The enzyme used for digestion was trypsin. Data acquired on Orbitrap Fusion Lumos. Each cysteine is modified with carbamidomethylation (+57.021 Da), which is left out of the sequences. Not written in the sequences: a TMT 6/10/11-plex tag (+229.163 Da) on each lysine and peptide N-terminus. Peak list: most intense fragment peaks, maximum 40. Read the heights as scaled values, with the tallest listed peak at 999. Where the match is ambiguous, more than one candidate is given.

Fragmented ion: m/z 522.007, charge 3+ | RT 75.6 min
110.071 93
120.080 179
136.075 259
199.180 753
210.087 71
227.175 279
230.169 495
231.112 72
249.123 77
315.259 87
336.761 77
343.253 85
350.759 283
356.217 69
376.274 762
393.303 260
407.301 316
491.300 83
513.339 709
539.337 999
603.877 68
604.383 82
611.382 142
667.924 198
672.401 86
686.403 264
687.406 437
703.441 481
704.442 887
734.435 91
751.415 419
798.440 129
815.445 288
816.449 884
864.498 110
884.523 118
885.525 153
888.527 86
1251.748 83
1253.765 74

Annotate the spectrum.
376.274 y1 +K
539.337 y2 +Y
751.415 y4 +PD
864.498 y5 +L
611.382 y6 2+ +K
343.253 b1 +L
350.759 b2 2+ +K
407.301 b3 2+ +L
513.339 b5 2+ +PD
315.259 a1
136.075 imm(Y)
230.169 tag ion

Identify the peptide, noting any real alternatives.
1. LKLPDYK (very strong)

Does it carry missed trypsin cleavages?
1; cleavage was missed after K2.